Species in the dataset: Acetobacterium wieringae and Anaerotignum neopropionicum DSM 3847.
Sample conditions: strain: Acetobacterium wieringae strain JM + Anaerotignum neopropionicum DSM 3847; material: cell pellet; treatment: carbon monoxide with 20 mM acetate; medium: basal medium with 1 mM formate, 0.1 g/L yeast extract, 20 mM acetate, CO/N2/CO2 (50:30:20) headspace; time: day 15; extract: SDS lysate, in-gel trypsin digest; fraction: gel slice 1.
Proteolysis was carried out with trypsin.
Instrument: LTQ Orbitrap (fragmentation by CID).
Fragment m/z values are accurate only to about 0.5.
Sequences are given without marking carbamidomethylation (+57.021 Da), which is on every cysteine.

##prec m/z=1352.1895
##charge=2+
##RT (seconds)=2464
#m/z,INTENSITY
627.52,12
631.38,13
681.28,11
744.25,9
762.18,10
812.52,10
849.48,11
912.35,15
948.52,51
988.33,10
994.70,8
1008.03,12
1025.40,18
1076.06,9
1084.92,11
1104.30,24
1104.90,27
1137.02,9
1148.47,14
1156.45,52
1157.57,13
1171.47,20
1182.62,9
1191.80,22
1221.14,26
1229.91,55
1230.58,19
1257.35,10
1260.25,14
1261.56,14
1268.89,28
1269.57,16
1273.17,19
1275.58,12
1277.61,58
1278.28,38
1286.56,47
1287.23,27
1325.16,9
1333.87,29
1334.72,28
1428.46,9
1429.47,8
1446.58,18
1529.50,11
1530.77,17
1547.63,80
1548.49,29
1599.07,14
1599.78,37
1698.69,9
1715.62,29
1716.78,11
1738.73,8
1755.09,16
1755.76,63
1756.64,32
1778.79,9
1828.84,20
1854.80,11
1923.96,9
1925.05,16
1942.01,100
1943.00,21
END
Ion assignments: 1942.01 (b21), 1547.63 (b17), 1755.76 (y18), 1229.91 (b26^2), 1156.45 (y11), 948.52 (b10), 1286.56 (b27^2), 1599.78 (y16), 1756.64 (y18+i), 1715.62 (b19), 1548.49 (b17+i), 1191.80 (y25^2), 1943.00 (b21+i), 1828.84 (b20), 1273.17 (y26^2), 1446.58 (b16), 1530.77 (b17-NH3), 1157.57 (y11+i), 1275.58 (b14), 1854.80 (y19), 1716.78 (b19+i), 1529.50 (b17-H2O), 681.28 (b7), 849.48 (b9), 762.18 (y7), 988.33 (y9 or b11-NH3), 1257.35 (y12 or b14-H2O), 1428.46 (y14 or b16-H2O), 744.25 (y7-H2O), 1698.69 (y17 or b19-NH3), 1923.96 (b21-H2O), 1076.06 (y22^2), 1738.73 (y18-NH3)
Match: SAYSSGKPAVGVGNGNTPALIDESADIL [probable, 90%]
Mods: none
Theoretical neutral mass: 2702.3399 Da
Precursor mass error: +9.1 ppm
Protein: Aldehyde-alcohol dehydrogenase (adhE, A0A136WFY6)
Taxon: Anaerotignum neopropionicum